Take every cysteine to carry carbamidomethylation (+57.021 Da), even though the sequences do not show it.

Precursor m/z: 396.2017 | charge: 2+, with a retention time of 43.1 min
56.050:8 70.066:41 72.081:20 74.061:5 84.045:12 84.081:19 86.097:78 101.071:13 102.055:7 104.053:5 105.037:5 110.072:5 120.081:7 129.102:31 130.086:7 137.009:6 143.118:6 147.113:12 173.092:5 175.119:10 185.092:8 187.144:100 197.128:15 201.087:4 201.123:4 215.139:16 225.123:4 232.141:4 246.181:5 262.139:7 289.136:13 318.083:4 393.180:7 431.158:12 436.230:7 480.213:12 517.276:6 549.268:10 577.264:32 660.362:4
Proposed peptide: TLPSMDK, 0.99
PTMs: none
Monoisotopic mass: 790.3895 Da
Precursor error: -0.8 ppm
Intensity explained: 73%
Bonds covered: 5 of 6
Measured neutral mass: 790.389 Da
Interpreted peaks:
56.050 8 unknown
70.066 41 imm. P
72.081 20 unknown
74.061 5 a1
84.045 12 unknown
84.081 19 imm. K-NH3
86.097 78 imm. L/I
101.071 13 unknown
102.055 7 unknown
104.053 5 imm. M
105.037 5 unknown
110.072 5 unknown
120.081 7 unknown
129.102 31 y1-H2O
130.086 7 y1-NH3
137.009 6 unknown
143.118 6 unknown
147.113 12 y1
173.092 5 unknown
175.119 10 unknown
185.092 8 int PS
187.144 100 a2
197.128 15 b2-H2O
201.087 4 unknown
201.123 4 unknown
215.139 16 b2
225.123 4 unknown
232.141 4 unknown
246.181 5 unknown
262.139 7 y2
289.136 13 y5(2+)
318.083 4 unknown
393.180 7 y3
431.158 12 int PSMD
436.230 7 unknown
480.213 12 y4
517.276 6 unknown
549.268 10 unknown
577.264 32 y5
660.362 4 unknown

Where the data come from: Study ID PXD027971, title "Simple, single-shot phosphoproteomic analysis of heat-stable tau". Organisms in this study: Macaca mulatta and Rattus norvegicus. Conditions of this sample: material: dorsolateral prefrontal cortex; time: 15.5 years of age; age group: young; extract: heat-stable fraction, total lysate (unenriched). Proteins were subjected to digestion with trypsin. Spectra were acquired on Q Exactive.